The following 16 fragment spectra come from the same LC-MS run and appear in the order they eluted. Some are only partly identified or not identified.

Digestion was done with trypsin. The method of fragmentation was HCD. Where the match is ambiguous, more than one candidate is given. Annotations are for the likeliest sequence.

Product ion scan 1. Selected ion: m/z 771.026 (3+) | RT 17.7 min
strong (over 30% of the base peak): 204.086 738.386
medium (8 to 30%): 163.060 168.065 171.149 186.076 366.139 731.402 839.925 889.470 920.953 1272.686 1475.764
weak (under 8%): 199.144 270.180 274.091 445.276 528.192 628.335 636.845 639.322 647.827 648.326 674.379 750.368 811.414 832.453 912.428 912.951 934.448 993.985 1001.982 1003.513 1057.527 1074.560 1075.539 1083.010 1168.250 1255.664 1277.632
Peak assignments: 168.065: HexNAc-2H2O, 171.149: a2, 186.076: HexNAc-H2O, 199.144: b2, 204.086: HexNAc, 270.180: b3, 366.139: HexHexNAc, 445.276: y4, 528.192: Hex2HexNAc, 636.845: Y0^2, 674.379: y6, 731.402: y7, 738.386: Y1^2, 811.414: Y1+Fuc^2, 832.453: y8, 839.925: Y2^2, 889.470: y9, 912.951: Y2+Fuc^2, 920.953: Y3^2, 1001.982: Y4^2, 1003.513: y10, 1057.527: y11-NH3, 1083.010: Y5^2, 1272.686: Y0, 1475.764: Y1
Possible peptides:
- VVANGTGTQGQLK carrying about 1038 Da of N-glycan of unsettled composition (prob. 90%)

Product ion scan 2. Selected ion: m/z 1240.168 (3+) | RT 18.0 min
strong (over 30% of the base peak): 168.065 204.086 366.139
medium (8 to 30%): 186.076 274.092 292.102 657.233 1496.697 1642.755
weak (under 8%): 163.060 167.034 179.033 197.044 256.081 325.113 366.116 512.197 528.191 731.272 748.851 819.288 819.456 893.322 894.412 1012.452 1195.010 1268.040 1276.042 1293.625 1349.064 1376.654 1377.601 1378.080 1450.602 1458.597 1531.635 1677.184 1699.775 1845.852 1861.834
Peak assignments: no ion series assigned
Possible peptides: none found

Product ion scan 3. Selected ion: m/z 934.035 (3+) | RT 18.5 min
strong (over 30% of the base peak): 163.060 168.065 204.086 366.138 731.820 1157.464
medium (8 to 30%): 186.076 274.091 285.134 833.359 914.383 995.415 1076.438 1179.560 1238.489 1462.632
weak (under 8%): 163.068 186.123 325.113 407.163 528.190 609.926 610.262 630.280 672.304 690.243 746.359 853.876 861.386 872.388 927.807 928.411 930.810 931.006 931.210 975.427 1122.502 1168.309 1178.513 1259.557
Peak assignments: 168.065: HexNAc-2H2O, 186.076: HexNAc-H2O, 186.123: y3^2, 204.086: HexNAc, 285.134: b2, 366.138: HexHexNAc, 528.190: Hex2HexNAc, 609.926: Y3^3, 610.262: Y3^3 13C, 630.280: Y0^2, 731.820: Y1^2, 746.359: y7, 833.359: Y2^2, 861.386: y8, 914.383: Y3^2, 975.427: y9, 995.415: Y4^2, 1076.438: Y5^2, 1122.502: y10, 1259.557: Y0, 1462.632: Y1
Possible peptides:
- HFNDSGAC[Carbamidomethyl]VPR plus an N-glycan near 1541 Da; its composition is open (prob. 90%)

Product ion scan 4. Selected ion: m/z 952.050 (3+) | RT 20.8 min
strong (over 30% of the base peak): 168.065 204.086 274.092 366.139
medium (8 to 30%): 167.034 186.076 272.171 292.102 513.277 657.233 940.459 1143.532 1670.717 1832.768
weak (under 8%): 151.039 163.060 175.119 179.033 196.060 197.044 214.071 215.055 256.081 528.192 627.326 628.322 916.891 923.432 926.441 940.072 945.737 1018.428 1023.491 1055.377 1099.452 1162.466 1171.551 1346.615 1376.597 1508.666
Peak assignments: no ion series assigned
Possible peptides: no confident match

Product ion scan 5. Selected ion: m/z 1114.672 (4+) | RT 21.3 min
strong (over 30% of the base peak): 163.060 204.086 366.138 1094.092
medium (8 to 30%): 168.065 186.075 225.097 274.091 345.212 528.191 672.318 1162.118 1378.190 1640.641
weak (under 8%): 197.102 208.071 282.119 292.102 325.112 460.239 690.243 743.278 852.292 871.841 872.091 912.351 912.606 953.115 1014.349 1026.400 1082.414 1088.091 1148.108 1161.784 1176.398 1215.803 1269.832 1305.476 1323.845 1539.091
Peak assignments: 168.065: HexNAc-2H2O, 186.075: HexNAc-H2O, 197.102: a2, 204.086: HexNAc, 225.097: b2, 282.119: b3, 345.212: y3, 366.138: HexHexNAc, 460.239: y4, 528.191: Hex2HexNAc, 672.318: y6, 743.278: b7, 1026.400: Y0^3, 1094.092: Y1^3, 1161.784: Y2^3, 1162.118: Y2^3 13C, 1215.803: Y3^3, 1323.845: Y5^3, 1539.091: Y0^2, 1640.641: Y1^2
Possible peptides:
- SHGC[Carbamidomethyl]TAEGLC[Carbamidomethyl]C[Carbamidomethyl]HSEC[Carbamidomethyl]LGNC[Carbamidomethyl]SQPDDPTK carrying about 1378 Da of N-glycan of unsettled composition (prob. 90%)

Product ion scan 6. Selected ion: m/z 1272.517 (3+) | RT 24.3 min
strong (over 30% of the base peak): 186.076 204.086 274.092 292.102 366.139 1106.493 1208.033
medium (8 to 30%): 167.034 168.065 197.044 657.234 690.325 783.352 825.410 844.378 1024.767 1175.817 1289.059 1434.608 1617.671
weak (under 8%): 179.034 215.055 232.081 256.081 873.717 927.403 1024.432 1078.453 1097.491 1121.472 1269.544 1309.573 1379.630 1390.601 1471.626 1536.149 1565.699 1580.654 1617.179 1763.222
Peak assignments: no ion series assigned
Possible peptides: no peptide assigned

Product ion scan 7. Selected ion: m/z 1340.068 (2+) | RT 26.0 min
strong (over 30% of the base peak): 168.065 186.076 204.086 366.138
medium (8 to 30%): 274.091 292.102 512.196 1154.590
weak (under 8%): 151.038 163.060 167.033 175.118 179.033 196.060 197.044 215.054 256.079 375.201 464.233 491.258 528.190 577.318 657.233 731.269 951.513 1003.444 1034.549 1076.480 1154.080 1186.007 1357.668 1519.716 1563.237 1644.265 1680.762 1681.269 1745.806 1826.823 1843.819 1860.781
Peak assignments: 168.065: HexNAc-2H2O, 186.076: HexNAc-H2O, 204.086: HexNAc, 366.138: HexHexNAc, 375.201: b3, 464.233: y4, 512.196: HexHexNAcFuc, 528.190: Hex2HexNAc, 577.318: y5, 951.513: Y0, 1154.590: Y1, 1357.668: Y2, 1519.716: Y3, 1843.819: Y5
Possible peptides:
- FLNLTSEK with an N-glycan of about 1728 Da, composition not settled (prob. 90%)

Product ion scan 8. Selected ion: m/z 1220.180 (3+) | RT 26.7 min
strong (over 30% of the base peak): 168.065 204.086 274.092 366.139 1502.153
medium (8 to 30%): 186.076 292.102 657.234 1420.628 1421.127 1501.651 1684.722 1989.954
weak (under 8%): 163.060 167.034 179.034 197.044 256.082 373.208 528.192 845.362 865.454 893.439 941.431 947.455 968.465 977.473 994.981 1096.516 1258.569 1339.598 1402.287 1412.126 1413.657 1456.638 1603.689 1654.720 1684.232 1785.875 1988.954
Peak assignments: no ion series assigned
Possible peptides: no peptide assigned

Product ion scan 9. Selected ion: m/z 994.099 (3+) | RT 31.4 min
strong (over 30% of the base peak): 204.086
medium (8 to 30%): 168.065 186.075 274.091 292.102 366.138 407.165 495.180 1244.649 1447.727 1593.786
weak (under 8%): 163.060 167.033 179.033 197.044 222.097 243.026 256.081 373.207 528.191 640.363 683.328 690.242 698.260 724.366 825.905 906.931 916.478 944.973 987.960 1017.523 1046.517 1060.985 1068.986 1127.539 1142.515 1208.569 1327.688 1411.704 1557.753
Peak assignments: 168.065: HexNAc-2H2O, 186.075: HexNAc-H2O, 204.086: HexNAc, 274.091: NeuAc-H2O, 292.102: NeuAc, 366.138: HexHexNAc, 373.207: y3, 528.191: Hex2HexNAc, 640.363: y6, 724.366: Y1^2, 825.905: Y2^2, 906.931: Y3^2, 916.478: y8, 987.960: Y4^2, 1017.523: y9, 1068.986: Y5^2, 1244.649: Y0, 1447.727: Y1, 1593.786: Y1+Fuc
Possible peptides:
- N[Glycan:HexNAc4Hex3Fuc1NeuAc1]LTFEGPLPEK (prob. 90%)
Theoretical neutral mass: 2979.2741 Da; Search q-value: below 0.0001

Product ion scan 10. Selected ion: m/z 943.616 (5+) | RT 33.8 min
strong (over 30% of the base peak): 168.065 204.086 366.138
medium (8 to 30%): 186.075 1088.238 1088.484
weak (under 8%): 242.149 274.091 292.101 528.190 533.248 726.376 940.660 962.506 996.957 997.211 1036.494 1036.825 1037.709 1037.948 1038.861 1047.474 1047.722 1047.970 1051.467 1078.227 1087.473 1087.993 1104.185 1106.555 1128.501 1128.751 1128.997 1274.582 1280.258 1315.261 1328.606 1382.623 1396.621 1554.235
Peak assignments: 168.065: HexNAc-2H2O, 186.075: HexNAc-H2O, 204.086: HexNAc, 242.149: b2, 366.138: HexHexNAc, 528.190: Hex2HexNAc, 533.248: y4, 1087.473: y9, 1104.185: Y2^3, 1106.555: b20^2, 1396.621: y12, 1554.235: Y1^2
Possible peptides:
- IQGEEIVFHDLNLTAHGISHC[Carbamidomethyl]PTC[Carbamidomethyl]R carrying about 1810 Da of N-glycan of unsettled composition (prob. 90%)

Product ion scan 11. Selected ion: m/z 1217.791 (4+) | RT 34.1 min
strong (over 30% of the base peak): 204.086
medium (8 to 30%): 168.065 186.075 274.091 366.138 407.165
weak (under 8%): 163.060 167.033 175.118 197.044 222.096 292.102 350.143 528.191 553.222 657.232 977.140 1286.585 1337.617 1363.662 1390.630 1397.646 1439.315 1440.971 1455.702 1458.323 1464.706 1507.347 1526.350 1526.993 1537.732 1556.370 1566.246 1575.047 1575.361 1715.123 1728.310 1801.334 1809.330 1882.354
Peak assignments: no ion series assigned
Possible peptides: no reliable match

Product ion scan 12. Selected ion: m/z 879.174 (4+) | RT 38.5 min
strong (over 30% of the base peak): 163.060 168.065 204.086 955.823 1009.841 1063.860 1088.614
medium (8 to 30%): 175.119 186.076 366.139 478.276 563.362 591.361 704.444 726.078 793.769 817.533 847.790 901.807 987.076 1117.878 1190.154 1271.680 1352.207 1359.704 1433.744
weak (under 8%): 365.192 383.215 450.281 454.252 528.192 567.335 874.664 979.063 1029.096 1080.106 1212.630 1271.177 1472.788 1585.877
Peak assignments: 168.065: HexNAc-2H2O, 175.119: y1, 186.076: HexNAc-H2O, 204.086: HexNAc, 365.192: internal LNH, 366.139: HexHexNAc, 383.215: y3, 450.281: a4, 454.252: y4, 478.276: b4, 528.192: Hex2HexNAc, 563.362: a5, 567.335: y5, 591.361: b5, 704.444: b6, 726.078: Y1^3, 793.769: Y2^3, 817.533: b7, 847.790: Y3^3, 901.807: Y4^3, 955.823: Y5^3, 987.076: Y0^2, 1088.614: Y1^2, 1190.154: Y2^2, 1271.177: Y3^2, 1271.680: Y3^2 13C, 1352.207: Y4^2
Possible peptides:
- ILNHLLLFVN[Glycan:HexNAc2Hex7]QTLAAHR (prob. 90%)
Theoretical neutral mass: 3512.6656 Da; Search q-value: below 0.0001

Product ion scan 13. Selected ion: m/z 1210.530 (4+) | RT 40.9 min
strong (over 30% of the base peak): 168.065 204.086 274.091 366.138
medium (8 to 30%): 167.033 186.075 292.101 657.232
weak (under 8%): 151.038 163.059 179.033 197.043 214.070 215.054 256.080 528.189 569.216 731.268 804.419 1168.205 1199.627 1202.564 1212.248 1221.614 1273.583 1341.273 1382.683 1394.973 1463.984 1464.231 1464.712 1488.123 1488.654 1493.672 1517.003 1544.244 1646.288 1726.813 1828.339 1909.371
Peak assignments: no ion series assigned
Possible peptides: unassigned

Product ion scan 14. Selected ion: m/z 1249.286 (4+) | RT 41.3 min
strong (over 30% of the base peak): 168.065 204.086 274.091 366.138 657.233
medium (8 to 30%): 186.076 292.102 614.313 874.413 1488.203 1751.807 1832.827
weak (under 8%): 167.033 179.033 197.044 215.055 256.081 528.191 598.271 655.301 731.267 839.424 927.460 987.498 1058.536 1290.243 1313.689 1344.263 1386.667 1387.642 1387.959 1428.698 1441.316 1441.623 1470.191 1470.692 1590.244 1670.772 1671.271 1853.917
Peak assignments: 168.065: HexNAc-2H2O, 186.076: HexNAc-H2O, 204.086: HexNAc, 274.091: NeuAc-H2O, 292.102: NeuAc, 366.138: HexHexNAc, 528.191: Hex2HexNAc, 657.233: HexHexNAcNeuAc, 874.413: y8, 927.460: y18^2, 987.498: y9, 1058.536: y10, 1313.689: y13, 1386.667: Y0^2, 1441.623: b14-H2O, 1488.203: Y1^2, 1670.772: Y3^2, 1671.271: Y3^2 13C, 1751.807: Y4^2, 1832.827: Y5^2, 1853.917: y18
Possible peptides:
- NISDGFDGIPDNVDAALALPAHSYSGR with an N-glycan of about 2222 Da, composition not settled (prob. 90%)

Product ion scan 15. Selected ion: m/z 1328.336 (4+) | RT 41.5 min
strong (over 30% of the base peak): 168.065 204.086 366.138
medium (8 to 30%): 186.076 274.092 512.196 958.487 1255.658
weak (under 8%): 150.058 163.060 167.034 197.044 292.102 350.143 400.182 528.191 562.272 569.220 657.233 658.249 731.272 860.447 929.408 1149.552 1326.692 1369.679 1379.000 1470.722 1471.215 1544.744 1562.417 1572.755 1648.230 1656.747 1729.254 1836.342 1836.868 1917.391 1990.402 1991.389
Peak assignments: no ion series assigned
Possible peptides: no peptide assigned

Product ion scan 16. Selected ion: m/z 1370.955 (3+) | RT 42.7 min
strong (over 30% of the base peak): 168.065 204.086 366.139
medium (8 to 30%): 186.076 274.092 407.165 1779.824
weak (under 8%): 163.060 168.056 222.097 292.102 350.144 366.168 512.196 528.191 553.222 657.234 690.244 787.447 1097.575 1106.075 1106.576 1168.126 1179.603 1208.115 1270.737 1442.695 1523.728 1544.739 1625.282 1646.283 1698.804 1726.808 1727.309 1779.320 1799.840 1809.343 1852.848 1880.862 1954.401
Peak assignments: no ion series assigned
Possible peptides: not identified